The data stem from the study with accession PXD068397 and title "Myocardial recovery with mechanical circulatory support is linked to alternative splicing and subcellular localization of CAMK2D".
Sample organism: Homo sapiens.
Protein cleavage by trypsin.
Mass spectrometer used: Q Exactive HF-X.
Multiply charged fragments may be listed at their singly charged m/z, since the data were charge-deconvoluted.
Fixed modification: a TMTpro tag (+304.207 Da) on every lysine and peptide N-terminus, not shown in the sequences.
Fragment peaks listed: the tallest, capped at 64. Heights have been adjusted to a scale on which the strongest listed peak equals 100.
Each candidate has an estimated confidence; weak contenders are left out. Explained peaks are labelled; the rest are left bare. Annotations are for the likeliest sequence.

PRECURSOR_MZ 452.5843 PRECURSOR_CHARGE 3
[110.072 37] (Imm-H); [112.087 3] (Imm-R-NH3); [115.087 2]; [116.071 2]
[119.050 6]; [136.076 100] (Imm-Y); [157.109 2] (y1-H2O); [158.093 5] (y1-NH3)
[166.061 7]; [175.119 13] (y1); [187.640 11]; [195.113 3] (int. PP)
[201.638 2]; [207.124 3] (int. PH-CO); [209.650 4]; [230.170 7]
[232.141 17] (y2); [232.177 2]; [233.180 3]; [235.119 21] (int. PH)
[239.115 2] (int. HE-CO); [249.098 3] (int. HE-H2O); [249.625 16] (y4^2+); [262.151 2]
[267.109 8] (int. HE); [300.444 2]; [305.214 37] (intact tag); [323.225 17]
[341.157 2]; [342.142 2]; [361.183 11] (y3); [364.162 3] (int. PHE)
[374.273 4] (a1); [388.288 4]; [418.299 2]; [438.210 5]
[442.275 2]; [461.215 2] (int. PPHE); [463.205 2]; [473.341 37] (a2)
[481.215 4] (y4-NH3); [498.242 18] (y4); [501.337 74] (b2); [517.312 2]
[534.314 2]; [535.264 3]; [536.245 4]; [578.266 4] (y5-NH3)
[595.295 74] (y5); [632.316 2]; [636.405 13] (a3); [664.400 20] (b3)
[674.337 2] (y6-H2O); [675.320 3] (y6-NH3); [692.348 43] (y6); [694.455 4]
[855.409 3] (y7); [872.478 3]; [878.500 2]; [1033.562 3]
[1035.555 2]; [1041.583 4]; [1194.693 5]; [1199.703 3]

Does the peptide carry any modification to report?
None to report.

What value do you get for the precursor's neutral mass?
Subtract 1.00728 from the m/z and multiply the result by 3: 1354.731 Da.

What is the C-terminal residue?
Arginine (R)

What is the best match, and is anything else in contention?
PVYPPHEGR - high